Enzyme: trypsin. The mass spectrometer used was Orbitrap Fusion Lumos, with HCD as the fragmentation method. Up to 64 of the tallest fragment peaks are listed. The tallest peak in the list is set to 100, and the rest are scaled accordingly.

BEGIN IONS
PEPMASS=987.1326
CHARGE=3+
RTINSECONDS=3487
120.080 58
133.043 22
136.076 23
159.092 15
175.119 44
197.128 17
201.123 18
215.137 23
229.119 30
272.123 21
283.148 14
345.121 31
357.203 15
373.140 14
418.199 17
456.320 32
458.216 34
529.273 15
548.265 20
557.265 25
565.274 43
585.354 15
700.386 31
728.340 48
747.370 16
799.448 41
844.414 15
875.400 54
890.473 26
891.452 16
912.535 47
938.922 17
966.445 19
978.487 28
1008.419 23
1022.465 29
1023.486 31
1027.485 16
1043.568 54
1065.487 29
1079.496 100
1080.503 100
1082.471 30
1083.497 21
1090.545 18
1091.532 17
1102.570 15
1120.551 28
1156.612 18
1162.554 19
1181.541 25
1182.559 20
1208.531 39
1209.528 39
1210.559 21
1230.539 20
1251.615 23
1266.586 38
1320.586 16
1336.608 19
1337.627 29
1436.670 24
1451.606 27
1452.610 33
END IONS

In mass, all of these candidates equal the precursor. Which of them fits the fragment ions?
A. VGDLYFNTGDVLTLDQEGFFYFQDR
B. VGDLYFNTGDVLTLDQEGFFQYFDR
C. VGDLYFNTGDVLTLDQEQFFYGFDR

Choose A, VGDLYFNTGDVLTLDQEGFFYFQDR. Looking at matched b and y ions, we get 14 for A, 12 for B and 9 for C.

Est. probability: 99%
Marked peaks: 175.12 y1, 418.20 y3, 565.27 y4, 728.34 y5, 875.40 y6, 1022.47 y7, 1079.50 y8, 1208.53 y9, 1336.61 y10, 1451.61 y11, 272.12 b3, 548.27 b5, 1082.47 b10, 1181.54 b11, 120.08 F immonium, 136.08 Y immonium, 1080.50 y8 isotope, 1209.53 y9 isotope, 1452.61 y11 isotope
Probable second peptide in the scan: ALVGTFMSALEMPGVSLTLMLVDEPVLK/3 at m/z 987.86, with 585.35 y5, 700.39 y6, 799.45 y7, 912.54 y8, 1043.57 y9